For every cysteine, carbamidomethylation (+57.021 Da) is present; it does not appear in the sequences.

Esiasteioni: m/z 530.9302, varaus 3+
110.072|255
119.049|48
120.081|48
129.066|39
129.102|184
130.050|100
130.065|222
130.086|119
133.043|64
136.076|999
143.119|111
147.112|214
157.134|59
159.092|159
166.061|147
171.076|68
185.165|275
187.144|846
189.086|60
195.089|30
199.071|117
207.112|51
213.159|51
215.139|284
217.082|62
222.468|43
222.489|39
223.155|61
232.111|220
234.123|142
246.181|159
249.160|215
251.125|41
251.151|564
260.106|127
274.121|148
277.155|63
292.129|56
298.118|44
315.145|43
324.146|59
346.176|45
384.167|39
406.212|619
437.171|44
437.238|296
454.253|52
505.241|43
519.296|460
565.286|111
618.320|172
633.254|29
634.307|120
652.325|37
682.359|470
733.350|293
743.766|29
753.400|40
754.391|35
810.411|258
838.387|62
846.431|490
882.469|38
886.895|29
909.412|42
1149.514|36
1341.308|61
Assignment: LHWQSEGAYICVK
Confidence: 0.99
Next best: none in contention
Mods: only the fixed ones
Formula: C72H107N19O20S
Theoretical neutral mass: 1589.7660 Da
Protein match: Eukaryotic translation initiation factor 3 subunit B (PRT1, A0A8S9A3D2)
Taxon: Sordaria macrospora
Measured neutral mass: 1589.769 Da
Order not shown by the fragments: L1-H2
Interpreted peaks: 147.11 [y1] | 246.18 [y2] | 406.21 [y3] | 519.30 [y4] | 682.36 [y5] | 753.40 [y6] | 810.41 [y7] | 251.15 [b2] | 437.24 [b3] | 565.29 [b4] | 652.33 [b5] | 838.39 [b7] | 909.41 [b8] | 129.10 [y1-H2O] | 130.09 [y1-NH3] | 505.24 [y9-NH3(2+)] | 634.31 [b5-H2O] | 223.16 [a2] | 129.07 [GA internal] | 189.09 [SE-CO internal] | 199.07 [SE-H2O internal] | 217.08 [SE internal] | 232.11 [CV-CO internal] | 249.16 [YI-CO internal] | 260.11 [CV internal] | 274.12 [IC internal] | 277.16 [YI internal] | 292.13 [GAY internal] | 315.15 [WQ internal] | 324.15 [HW internal] | 110.07 [immonium H] | 133.04 [immonium C(cam)] | 136.08 [immonium Y] | 159.09 [immonium W]

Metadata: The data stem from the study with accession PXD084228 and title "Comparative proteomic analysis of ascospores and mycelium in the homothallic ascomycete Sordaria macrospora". The origin of the sample is Sordaria macrospora. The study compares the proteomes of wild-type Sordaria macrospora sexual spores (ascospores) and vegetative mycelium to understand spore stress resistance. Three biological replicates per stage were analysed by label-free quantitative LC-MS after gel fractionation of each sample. Recorded for this sample: genotype: wild type; medium: SWG medium. The proteins underwent trypsin digestion. Acquisition details: instrument Q Exactive HF, fragmentation HCD.